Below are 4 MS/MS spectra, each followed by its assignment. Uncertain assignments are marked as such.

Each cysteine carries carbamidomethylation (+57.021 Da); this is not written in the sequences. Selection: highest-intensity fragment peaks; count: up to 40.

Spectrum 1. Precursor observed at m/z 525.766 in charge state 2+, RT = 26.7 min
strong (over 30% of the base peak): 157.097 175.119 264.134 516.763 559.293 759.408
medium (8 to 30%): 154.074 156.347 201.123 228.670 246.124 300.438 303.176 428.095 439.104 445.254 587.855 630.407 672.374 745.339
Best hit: QYSLNAAQR
ID confidence: probable
Observed mass: 1049.517 Da
Residues the ladder does not order: Q1-Y2
Fragment ions:
  175.119 y1
  201.123 internal SL
  264.134 a2
  303.176 y2
  445.254 y4
  516.763 precursor-H2O 2+
  559.293 y5
  672.374 y6
  759.408 y7

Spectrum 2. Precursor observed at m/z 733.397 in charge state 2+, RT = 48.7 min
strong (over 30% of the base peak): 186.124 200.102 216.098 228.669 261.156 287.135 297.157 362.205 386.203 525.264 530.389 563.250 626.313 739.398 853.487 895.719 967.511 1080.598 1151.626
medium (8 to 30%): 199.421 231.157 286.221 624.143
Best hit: VSQALEVLTYTNK
ID confidence: uncertain
Could also be: VSQALDILTYTNK, uncertain
Another sequence also explains some of the peaks.
Observed mass: 1464.779 Da
Fragment ions (top candidate):
  200.102 internal QA
  216.098 internal SQ
  261.156 y2
  287.135 internal SQA
  297.157 b3-H2O
  362.205 y3
  386.203 b4
  525.264 y4
  626.313 y5
  739.398 y6
  967.511 y8
  1080.598 y9
  1151.626 y10

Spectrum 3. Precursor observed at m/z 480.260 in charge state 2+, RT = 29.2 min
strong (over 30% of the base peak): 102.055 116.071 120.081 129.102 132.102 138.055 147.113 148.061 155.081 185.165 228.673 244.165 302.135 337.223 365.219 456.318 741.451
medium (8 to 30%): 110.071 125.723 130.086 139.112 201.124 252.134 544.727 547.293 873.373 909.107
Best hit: no confident match
Observed mass: 958.505 Da

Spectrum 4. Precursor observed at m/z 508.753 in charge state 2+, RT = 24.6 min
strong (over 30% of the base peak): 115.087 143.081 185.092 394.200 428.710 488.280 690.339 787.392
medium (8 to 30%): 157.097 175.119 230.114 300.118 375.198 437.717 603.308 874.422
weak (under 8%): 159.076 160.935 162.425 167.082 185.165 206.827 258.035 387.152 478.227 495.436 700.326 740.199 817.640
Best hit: AASPSDLAER
ID confidence: secure
Observed mass: 1015.491 Da
Residues the ladder does not order: A8-E9
Fragment ions:
  115.087 a2
  143.081 b2
  157.097 internal SP-CO
  159.076 internal AS
  167.082 internal SP-H2O
  175.119 y1
  185.092 internal SP
  230.114 b3
  300.118 internal PSD
  375.198 y3
  387.152 internal SPSD
  394.200 y7 2+
  428.710 y8-H2O 2+
  437.717 y8 2+
  488.280 y4
  603.308 y5
  690.339 y6
  787.392 y7
  874.422 y8

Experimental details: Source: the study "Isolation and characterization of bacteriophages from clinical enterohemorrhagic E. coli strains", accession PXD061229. Digestion protease: trypsin. The instrument was Orbitrap Fusion Lumos, and the fragmentation method was HCD.